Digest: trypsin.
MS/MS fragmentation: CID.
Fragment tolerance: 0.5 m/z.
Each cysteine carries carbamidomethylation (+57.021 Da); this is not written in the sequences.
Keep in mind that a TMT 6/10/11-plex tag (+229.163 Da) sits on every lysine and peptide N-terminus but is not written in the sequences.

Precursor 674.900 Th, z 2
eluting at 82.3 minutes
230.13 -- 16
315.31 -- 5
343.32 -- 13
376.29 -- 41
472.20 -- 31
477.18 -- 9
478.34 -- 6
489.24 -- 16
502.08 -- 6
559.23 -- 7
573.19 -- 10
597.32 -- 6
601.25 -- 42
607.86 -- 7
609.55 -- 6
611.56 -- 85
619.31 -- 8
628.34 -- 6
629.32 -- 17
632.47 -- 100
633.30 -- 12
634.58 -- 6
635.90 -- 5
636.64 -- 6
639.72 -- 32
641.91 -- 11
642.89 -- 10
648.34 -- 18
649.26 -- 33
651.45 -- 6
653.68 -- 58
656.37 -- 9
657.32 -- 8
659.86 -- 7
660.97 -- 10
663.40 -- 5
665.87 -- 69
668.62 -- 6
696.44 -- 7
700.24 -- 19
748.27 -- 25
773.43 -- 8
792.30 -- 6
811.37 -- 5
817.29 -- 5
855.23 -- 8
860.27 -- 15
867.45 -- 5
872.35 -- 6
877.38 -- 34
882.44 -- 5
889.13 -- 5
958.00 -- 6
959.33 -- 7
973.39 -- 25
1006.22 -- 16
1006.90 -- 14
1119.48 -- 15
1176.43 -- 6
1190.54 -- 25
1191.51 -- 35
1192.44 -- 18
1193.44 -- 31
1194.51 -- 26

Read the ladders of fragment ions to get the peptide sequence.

Given a precursor m/z of 674.900 and a charge of 2+, the neutral mass equals 1347.785 Da.

y series, C-terminal residue first, counted from water plus a proton (19.018):
y1 376.29: +357.27 = K(+229.16)
y2 489.24: +112.95 = L/I
y3 649.26: +160.02 = C(+57.02)
y4 748.27: +99.01 = V
y5 877.38: +129.11 = E
Gap from the last y ion to MH+: 471.41 = perhaps E + L/I, or N + Q, after taking off the terminal +229.16 (order unknown)

b ladder, read from the N-terminal end, beginning with a proton (1.007):
b1 343.32: +342.31 = L/I with the terminal +229.16
b2 472.20: +128.88 = E
b3 601.25: +129.05 = E
b4 700.24: +98.99 = V
b5 860.27: +160.03 = C(+57.02)
b6 973.39: +113.12 = L/I
Last b -> MH+ - H2O (whole peptide): 357.39 = K(+229.16)

The matching sequence is LEEVCLK, which has a calculated mass of 1347.784 Da. Telling L from I takes more than these masses.

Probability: 0.99
Annotation:
ion	m/z
y1+	376.29
y2+	489.24
y3+	649.26
y4+	748.27
y5+	877.38
b1+	343.32
b2+	472.20
b3+	601.25
b4+	700.24
b5+	860.27
b6+	973.39
a3+	573.19
precursor-H2O++	665.87